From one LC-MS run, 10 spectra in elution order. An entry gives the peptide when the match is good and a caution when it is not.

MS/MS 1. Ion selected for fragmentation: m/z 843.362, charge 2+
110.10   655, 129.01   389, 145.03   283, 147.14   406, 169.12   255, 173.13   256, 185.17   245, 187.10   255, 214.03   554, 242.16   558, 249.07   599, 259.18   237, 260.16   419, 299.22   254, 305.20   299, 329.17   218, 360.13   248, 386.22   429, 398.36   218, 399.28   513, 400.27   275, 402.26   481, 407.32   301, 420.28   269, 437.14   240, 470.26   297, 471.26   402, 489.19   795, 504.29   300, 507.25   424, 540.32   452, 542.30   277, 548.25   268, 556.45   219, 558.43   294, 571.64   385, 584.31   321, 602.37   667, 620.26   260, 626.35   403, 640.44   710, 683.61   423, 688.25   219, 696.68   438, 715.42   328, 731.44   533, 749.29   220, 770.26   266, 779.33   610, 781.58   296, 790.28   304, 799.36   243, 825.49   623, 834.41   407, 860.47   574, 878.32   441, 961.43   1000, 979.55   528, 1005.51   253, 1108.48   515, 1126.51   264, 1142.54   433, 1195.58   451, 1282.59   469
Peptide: not identified

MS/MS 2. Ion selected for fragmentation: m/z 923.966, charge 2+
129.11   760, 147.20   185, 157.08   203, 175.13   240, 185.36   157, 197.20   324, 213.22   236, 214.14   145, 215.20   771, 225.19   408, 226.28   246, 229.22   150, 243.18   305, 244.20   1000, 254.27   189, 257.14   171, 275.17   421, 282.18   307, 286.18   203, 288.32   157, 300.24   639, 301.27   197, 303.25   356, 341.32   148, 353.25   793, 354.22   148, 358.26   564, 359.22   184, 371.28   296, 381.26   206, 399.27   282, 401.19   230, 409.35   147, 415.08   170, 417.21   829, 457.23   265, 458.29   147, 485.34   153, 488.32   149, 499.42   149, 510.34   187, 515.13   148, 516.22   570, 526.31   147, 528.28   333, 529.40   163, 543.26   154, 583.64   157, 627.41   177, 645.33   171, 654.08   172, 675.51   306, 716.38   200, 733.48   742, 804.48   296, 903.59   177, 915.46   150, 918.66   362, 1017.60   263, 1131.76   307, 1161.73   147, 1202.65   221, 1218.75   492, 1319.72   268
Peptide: EIGVETGGSNVQ[Deamidated]FAVNPK (moderate, 80%); alternatively EIGVETGGSNVQFAVN[Deamidated]PK (very low, 15%)
Labelled peaks for the leading candidate: y1 147.20 | y2 244.20 | y3 358.26 | y4 457.23 | y6 675.51 | y7 804.48 | y8 903.59 | y9 1017.60 | y11 1161.73 | y12 1218.75 | y13 1319.72 | b2 243.18 | b3 300.24 | b4 399.27 | y1-H2O 129.11 | y3-NH3 341.32 | b2-H2O 225.19 | b3-H2O 282.18 | b4-H2O 381.26 | a2 215.20 | a4 371.28 | b5-H2O or y5-H2O 510.34 | b5 or y5 528.28 | y3 isotope 359.22

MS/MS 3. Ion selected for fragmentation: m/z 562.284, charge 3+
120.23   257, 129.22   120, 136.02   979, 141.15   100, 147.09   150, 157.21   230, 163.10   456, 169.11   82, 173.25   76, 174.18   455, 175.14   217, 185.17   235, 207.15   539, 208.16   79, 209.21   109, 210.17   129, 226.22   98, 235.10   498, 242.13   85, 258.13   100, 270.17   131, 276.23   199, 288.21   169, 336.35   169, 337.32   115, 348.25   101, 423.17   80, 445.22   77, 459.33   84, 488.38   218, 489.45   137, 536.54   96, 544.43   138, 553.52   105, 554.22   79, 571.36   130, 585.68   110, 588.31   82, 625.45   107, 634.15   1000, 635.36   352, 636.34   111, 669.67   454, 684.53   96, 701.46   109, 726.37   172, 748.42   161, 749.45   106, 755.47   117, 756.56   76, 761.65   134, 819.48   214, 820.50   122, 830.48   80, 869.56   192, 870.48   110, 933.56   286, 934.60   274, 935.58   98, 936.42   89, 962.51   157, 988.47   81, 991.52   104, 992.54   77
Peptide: YAIAPSFTW[Trp->Kynurenin]RPDEK (moderate, 75%)
Labelled peaks: y1 147.09 | y2 276.23 | y4 488.38 | y9++ 585.68 | y10++ 634.15 | y10+++ 423.17 | y11++ 669.67 | y12++ 726.37 | y13++ 761.65 | b2 235.10 | b3 348.25 | y1-H2O 129.22 | y2-H2O 258.13 | a2 207.15 | immonium F 120.23 | immonium Y 136.02

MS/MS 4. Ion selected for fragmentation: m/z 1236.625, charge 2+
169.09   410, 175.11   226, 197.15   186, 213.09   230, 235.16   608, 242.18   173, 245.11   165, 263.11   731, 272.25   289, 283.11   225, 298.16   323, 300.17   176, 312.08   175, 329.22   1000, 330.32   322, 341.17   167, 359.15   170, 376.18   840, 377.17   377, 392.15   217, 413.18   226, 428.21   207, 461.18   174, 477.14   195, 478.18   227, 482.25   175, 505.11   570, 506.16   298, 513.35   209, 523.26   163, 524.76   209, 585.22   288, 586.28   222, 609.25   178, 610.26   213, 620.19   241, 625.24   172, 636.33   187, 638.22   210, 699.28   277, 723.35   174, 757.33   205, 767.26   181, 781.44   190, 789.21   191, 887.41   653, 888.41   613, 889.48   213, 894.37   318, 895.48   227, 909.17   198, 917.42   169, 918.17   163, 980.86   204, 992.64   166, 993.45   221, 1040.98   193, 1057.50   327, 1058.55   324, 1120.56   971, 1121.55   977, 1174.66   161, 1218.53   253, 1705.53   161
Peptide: MMLFDEPTSALDPELRHEVLK picked at isotope +1 (very high, 99%)
Labelled peaks: y3 359.15 | y5 625.24 | y6 781.44 | y7 894.37 | y9 1120.56 | y16++ 917.42 | b2 263.11 | b3 376.18 | b4 523.26 | b5 638.22 | b6 767.26 | b17++ 992.64 | y2-H2O 242.18 | y3-H2O 341.17 | b2-H2O 245.11 | b4-H2O 505.11 | b5-H2O 620.19 | a2 235.16 | a5 610.26 | b11-H2O or y10-NH3 1218.53 | y7 isotope 895.48

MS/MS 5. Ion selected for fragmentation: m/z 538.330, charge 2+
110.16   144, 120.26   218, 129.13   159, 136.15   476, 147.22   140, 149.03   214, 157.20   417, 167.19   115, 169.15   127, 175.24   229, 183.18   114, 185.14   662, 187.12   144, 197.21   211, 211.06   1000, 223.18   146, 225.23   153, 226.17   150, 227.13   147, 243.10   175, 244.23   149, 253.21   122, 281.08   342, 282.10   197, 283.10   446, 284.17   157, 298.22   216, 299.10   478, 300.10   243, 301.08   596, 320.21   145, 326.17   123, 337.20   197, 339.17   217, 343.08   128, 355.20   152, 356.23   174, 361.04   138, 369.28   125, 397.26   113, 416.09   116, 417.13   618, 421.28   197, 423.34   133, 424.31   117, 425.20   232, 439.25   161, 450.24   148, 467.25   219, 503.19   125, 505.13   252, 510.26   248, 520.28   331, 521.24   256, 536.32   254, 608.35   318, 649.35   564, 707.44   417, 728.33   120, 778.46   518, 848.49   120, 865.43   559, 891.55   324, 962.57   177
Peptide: LAIAVASIW[Trp->Kynurenin]K (high, 90%)
Labelled peaks: y1 147.22 | y2 337.20 | y3 450.24 | y5 608.35 | y6 707.44 | y7 778.46 | y8 891.55 | y9 962.57 | b2 185.14 | b3 298.22 | b4 369.28 | y1-H2O 129.13 | y2-NH3 320.21 | y4-NH3 520.28 | b2-H2O 167.19 | a2 157.20

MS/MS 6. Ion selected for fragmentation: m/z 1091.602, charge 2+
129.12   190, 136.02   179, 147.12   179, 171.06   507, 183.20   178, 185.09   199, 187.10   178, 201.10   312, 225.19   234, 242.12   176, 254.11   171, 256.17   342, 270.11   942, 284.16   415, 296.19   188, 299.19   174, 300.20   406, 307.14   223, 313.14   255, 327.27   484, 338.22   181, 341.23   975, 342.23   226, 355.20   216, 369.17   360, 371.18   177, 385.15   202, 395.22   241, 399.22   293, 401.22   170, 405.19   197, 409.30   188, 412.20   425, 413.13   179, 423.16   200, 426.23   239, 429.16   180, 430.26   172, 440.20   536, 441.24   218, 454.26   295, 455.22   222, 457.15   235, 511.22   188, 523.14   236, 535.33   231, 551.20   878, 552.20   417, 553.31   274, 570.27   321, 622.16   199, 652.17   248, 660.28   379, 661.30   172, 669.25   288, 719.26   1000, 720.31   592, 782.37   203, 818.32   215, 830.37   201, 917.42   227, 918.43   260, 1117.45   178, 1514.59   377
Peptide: LGVVALDPDALSISGLHNYVK picked at isotope +1 (very high, 99%)
Labelled peaks: y1 147.12 | y3 409.30 | y4 523.14 | y5 660.28 | y7 830.37 | y8 917.42 | y10 1117.45 | b2 171.06 | b3 270.11 | b4 369.17 | b5 440.20 | b6 553.31 | y1-H2O 129.12 | b5-NH3 423.16 | b6-H2O 535.33 | a3 242.12 | a4 341.23 | a5 412.20 | immonium Y 136.02 | b5 isotope 441.24 | y5 isotope 661.30

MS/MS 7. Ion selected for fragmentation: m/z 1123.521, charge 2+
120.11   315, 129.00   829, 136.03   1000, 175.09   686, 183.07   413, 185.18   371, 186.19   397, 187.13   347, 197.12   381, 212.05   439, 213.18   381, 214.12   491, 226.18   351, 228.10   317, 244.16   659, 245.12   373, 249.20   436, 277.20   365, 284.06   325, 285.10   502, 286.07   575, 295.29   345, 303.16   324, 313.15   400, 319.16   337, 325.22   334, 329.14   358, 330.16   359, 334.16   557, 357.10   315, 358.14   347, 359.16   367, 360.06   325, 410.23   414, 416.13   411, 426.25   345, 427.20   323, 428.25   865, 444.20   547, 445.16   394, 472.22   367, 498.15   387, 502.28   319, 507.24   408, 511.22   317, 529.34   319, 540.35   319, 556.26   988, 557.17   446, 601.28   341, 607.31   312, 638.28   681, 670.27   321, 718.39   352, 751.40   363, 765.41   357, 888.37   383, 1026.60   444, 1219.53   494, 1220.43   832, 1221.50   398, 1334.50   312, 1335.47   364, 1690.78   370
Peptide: GEDGLYYLN[Deamidated]GGFAHIMGFAGR (high, 90%)
Labelled peaks: y1 175.09 | y3 303.16 | y5 507.24 | y6 638.28 | y7 751.40 | y8 888.37 | y12 1220.43 | y13 1335.47 | b4 359.16 | b5 472.22 | y2-H2O 214.12 | y3-H2O 285.10 | b3-H2O 284.06 | a5 444.20 | immonium F 120.11 | immonium Y 136.03 | y12 isotope 1221.50

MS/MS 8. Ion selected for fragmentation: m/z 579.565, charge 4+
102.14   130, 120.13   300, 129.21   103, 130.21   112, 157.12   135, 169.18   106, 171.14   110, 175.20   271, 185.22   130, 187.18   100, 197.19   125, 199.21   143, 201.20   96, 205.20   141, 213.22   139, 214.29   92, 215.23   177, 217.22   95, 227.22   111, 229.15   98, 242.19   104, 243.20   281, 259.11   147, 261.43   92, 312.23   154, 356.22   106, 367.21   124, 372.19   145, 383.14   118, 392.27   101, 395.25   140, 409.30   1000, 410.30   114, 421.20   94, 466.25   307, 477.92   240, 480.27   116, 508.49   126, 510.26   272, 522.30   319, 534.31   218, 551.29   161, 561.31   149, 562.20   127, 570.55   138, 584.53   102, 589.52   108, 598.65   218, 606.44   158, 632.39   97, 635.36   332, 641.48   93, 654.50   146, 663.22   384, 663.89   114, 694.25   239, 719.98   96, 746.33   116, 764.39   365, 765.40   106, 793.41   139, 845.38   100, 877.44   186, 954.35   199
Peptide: TTNTH[Carbamidomethyl]TLQIEEILELLPHR (low, 60%)
Labelled peaks: y2 312.23 | y3 409.30 | y4 522.30 | y5 635.36 | y6 764.39 | y7 877.44 | b8++ 477.92 | b9++ 534.31 | b11++ 663.22 | b12++ 719.98 | y1 or a2 175.20 | b8 or b16++ 954.35 | y3 isotope 410.30 | y6 isotope 765.40

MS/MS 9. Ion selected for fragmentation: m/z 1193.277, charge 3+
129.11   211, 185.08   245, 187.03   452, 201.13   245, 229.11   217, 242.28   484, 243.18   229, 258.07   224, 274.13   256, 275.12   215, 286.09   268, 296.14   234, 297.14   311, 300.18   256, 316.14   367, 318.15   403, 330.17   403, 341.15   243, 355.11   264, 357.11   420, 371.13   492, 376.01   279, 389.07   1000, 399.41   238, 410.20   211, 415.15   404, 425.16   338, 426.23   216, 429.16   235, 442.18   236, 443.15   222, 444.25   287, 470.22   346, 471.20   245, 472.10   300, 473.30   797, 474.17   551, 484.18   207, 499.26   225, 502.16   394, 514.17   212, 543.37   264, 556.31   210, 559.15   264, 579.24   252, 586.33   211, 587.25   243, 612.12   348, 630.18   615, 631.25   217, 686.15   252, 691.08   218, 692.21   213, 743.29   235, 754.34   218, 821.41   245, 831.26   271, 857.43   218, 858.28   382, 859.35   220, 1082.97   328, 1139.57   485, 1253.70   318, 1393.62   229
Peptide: ADSDIGALDLTLDIGNAAFSTVFSRPVTE[Methyl]NPTQK (high, 85%)
Labelled peaks: y2 275.12 | y3 376.01 | y4 473.30 | y5 587.25 | y7 831.26 | y9++ 514.17 | y20++ 1082.97 | y21++ 1139.57 | y23++ 1253.70 | b2 187.03 | b3 274.13 | b4 389.07 | b5 502.16 | b6 559.15 | b7 630.18 | b8 743.29 | b9 858.28 | y2-NH3 258.07 | b5-H2O 484.18 | b7 isotope 631.25 | b9 isotope 859.35

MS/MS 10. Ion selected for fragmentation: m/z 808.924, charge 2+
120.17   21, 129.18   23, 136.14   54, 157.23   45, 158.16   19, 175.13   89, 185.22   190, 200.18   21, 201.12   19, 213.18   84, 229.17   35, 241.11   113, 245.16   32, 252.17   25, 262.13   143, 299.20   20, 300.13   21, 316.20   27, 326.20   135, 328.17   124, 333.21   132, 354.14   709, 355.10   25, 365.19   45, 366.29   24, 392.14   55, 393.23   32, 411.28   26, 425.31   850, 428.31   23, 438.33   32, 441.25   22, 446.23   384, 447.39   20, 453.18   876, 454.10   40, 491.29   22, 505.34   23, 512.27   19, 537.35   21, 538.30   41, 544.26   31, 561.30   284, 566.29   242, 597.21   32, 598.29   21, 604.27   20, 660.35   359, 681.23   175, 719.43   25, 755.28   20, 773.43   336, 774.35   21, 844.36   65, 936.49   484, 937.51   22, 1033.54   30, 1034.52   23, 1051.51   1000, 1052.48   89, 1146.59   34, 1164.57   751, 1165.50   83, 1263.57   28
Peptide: C[Pyro-carbamidomethyl]PLVIDYLVDLASR (moderate, 70%)
Labelled peaks: y1 175.13 | y2 262.13 | y3 333.21 | y4 446.23 | y5 561.30 | y6 660.35 | y7 773.43 | y8 936.49 | y9 1051.51 | y10 1164.57 | y11 1263.57 | b2 241.11 | b3 354.14 | b4 453.18 | b5 566.29 | b6 681.23 | b7 844.36 | y2-NH3 245.16 | y3-NH3 316.20 | y4-H2O 428.31 | y5-NH3 544.26 | y9-H2O 1033.54 | y10-H2O 1146.59 | a2 213.18 | a3 326.20 | a5 538.30 | immonium Y 136.14 | b3 isotope 355.10 | y4 isotope 447.39 | b4 isotope 454.10 | y7 isotope 774.35 | y8 isotope 937.51 | y9 isotope 1052.48 | y10 isotope 1165.50

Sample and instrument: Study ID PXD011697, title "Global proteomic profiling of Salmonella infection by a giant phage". Derived from Salmonella phage SPN3US. The study asks whether mass spectrometry can characterise the proteome of the giant Salmonella phage SPN3US during liquid infection of Salmonella Typhimurium. Cultures were infected with phage or mock-infected with buffer and sampled at several time points after infection. Whole-cell proteins were separated by SDS-PAGE and each lane was cut into slices for LC-MS/MS. Recorded for this sample: material: cells; medium: M9CA medium with glucose. The peptides result from digestion with trypsin. Tandem mass spectra were obtained on Orbitrap Fusion Lumos. Low-resolution MS/MS; allow 0.5 m/z on fragment masses.